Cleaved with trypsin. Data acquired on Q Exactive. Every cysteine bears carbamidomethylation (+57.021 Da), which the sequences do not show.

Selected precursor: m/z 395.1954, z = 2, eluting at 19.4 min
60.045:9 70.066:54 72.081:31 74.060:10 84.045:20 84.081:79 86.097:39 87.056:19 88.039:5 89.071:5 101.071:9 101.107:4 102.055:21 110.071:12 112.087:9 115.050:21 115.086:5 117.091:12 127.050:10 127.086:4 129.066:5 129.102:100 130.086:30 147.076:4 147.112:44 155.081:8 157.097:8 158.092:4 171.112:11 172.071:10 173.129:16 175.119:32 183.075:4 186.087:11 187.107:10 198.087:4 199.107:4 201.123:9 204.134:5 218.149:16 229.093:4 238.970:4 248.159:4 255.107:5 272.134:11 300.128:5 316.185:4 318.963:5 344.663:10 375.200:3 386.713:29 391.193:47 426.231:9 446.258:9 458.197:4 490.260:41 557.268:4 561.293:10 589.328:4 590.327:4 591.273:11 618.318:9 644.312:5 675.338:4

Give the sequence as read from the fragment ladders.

With m/z 395.1954 and charge 2+, the precursor has a neutral mass of 788.376 Da.

Reading the y ions from the C-terminus, with water plus a proton (19.018) as the start:
y1 175.119: +156.101 = R
y3 391.193: +216.074 = tentatively D + T, or E + S, order unknown
y4 490.260: +99.067 = V
y5 561.293: +71.033 = A
y6 618.318: +57.025 = G
y7 675.338: +57.020 = G
Intact peptide (MH+) less the final y ion: 114.05 = maybe N, or G + G

Series: b; read from: N-terminus; start: a proton (1.007):
b 115.050: +114.043 = maybe N, or G + G
b 172.071: +57.021 = G
b 229.093: +57.022 = G
b 300.128: +71.035 = A

These singly charged ions give only part of the sequence: {114.043}GGAV{216.074}R.

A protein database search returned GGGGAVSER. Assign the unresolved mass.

- GG: calculated 114.043, observed 114.043
- SE: calculated 216.075, observed 216.074
Whole peptide: calculated 788.378 Da, measured 788.376.

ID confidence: 99%
Marked peaks: 175.119 y1 | 391.193 y3 | 490.260 y4 | 561.293 y5 | 618.318 y6 | 675.338 y7 | 115.050 b2 | 172.071 b3 | 229.093 b4 | 300.128 b5 | 158.092 y1-NH3 | 87.056 a2 | 272.134 a5 | 186.087 internal GGA | 60.045 imm S | 72.081 imm V | 84.045 imm E-H2O | 102.055 imm E | 112.087 imm R-NH3